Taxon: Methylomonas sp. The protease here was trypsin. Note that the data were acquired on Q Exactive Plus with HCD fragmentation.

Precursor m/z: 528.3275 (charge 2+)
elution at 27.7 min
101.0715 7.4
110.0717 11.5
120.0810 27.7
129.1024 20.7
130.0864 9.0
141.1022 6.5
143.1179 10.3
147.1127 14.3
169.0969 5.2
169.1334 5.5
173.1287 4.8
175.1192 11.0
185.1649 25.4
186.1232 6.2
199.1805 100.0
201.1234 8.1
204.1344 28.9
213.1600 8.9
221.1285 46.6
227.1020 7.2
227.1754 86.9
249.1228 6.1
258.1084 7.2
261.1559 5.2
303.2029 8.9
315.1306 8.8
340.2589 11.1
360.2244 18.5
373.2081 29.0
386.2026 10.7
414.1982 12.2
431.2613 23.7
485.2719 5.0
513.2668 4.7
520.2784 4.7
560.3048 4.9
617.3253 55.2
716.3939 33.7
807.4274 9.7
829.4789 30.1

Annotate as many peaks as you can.
* 129.10 = y1-H2O
* 130.09 = y1-NH3
* 147.11 = y1
* 185.16 = LV-CO internal
* 186.12 = y2-H2O
* 199.18 = a2
* 204.13 = y2
* 213.16 = LV internal
* 227.18 = b2
* 258.11 = GEA internal
* 303.20 = y3
* 315.13 = GEAG internal
* 340.26 = b3
* 360.22 = y4
* 431.26 = y5
* 560.30 = y6
* 617.33 = y7
* 716.39 = y8
* 829.48 = y9

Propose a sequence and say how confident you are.
#1 LLLVGEAGVGK: 99%

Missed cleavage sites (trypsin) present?
No.

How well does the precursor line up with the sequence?
Calc. m/z 528.3266, error +1.7 ppm.

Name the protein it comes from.
Transcriptional regulator (A1507_03820, A0A177MXG7, Methylomonas koyamae), residues 168 to 178; the same sequence is also encoded elsewhere (other genes: 1).